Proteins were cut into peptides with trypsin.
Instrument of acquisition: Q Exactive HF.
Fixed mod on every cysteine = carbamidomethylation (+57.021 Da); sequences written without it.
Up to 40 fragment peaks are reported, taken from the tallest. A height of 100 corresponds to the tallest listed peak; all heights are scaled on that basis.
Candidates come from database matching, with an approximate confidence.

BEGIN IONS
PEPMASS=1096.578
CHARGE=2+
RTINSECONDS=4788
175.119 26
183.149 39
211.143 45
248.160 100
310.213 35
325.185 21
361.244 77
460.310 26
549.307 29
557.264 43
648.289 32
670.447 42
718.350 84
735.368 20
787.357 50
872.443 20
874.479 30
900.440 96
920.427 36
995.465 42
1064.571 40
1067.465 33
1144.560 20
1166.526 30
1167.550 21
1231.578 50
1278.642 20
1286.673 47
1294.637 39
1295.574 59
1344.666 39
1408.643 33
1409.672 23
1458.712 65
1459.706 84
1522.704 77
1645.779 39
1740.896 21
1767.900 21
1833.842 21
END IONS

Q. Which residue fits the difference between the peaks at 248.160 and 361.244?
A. gap=113.084; residue=leucine or isoleucine (L/I); residue mass=113.084

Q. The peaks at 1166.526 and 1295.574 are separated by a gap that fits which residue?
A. Observed difference: 129.048. Matching residue: glutamate (E). Residue mass: 129.043.

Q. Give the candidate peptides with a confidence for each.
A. AFRDLDAMM[Oxidation]VEINPLVITK, probability 0.98

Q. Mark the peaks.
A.
248.160 y2
310.213 PLV internal
325.185 INP internal
361.244 y3
460.310 y4
648.289 b11 2+
670.447 y6
718.350 b6
920.427 b8
1064.571 precursor-CH4SO 2+
1067.465 b9
1166.526 b10
1231.578 b11-CH4SO
1295.574 b11
1344.666 b12-CH4SO
1408.643 b12
1522.704 b13
1767.900 b16-CH4SO

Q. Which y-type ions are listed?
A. y2, y3, y4 and y6.